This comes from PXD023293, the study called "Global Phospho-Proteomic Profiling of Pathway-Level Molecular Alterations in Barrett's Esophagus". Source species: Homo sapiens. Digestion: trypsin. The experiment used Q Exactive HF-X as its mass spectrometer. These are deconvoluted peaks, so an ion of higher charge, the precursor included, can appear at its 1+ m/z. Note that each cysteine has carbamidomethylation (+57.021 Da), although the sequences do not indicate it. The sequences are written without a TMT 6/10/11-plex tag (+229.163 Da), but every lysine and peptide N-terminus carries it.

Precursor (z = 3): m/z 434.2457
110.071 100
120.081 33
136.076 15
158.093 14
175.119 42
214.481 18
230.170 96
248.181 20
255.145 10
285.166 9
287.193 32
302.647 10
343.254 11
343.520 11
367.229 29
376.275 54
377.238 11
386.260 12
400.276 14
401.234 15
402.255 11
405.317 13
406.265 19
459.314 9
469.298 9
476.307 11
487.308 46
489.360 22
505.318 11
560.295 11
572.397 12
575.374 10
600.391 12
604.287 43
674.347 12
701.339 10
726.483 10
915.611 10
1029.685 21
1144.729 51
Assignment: GLSLPPACTR
Reliability: 0.99
Next best: -
Monoisotopic mass: 1299.7172 Da | Precursor error: -1.5 ppm | Backbone bonds with an ion: 6 of 9 | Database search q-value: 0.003 | Precursor neutral mass: 1299.715 Da
Labelled peaks: 158.09 [y1-NH3]; 175.12 [y1]; 230.17 [intact tag]; 287.19 [b1]; 302.65 [y5²⁺]; 400.28 [b2]; 459.31 [a3]; 469.30 [b3-H2O]; 487.31 [b3]; 572.40 [a4]; 600.39 [b4]; 604.29 [y5]; 701.34 [y6]